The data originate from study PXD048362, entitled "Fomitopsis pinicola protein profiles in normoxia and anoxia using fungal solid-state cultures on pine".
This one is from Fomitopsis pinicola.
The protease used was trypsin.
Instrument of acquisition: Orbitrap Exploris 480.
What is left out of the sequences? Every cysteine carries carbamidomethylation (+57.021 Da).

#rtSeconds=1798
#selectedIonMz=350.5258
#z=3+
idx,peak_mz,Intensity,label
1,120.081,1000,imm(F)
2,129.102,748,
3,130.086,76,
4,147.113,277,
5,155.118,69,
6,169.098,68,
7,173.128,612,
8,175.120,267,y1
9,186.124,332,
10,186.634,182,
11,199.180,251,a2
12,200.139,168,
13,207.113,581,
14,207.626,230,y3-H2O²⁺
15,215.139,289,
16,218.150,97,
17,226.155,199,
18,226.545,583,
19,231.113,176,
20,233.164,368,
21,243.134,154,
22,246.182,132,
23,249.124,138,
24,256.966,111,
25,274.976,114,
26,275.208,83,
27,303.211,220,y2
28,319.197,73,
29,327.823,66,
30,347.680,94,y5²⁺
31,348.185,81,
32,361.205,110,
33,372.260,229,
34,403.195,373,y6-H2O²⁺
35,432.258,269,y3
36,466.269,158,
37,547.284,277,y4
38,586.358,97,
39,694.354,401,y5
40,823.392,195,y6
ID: LLEFDEKR
How sure: confident
Molecular formula: C47H76N12O15
Calculated mass: 1048.5553 Da
Intensity explained: 36%
Bonds covered: 6 of 7
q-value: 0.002